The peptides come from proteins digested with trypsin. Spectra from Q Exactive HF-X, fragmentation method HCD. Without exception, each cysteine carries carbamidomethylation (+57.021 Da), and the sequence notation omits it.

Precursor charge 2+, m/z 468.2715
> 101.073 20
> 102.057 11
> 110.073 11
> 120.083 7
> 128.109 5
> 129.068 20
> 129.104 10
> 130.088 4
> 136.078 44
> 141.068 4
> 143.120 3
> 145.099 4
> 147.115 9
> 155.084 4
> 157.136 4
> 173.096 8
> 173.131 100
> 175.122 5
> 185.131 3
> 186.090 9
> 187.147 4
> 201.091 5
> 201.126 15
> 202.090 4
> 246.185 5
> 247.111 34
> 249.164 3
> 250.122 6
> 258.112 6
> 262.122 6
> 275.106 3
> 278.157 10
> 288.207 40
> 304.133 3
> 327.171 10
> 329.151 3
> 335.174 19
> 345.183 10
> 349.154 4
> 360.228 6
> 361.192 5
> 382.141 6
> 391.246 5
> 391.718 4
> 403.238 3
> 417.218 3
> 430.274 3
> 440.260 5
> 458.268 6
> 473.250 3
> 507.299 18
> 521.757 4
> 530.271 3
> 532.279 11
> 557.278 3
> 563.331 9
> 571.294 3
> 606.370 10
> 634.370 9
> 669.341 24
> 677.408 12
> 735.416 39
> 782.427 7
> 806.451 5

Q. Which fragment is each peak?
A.
147.115  y1
278.157  y2
391.246  y3
563.331  y5
634.370  y6
735.416  y7
201.126  b2
129.104  y1-H2O
130.088  y1-NH3
173.131  a2
345.183  internal TATA

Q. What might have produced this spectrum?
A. SITATAIMK
Certainty: confident
Likely co-fragmented peptide: GAEAVFNVK, 2+, precursor 467.76. Ions: b2 129.068, y2 246.185, b3 258.112, b4 329.151, y3 360.228, y4 507.299, y5 606.370, y6 677.408, y7 806.451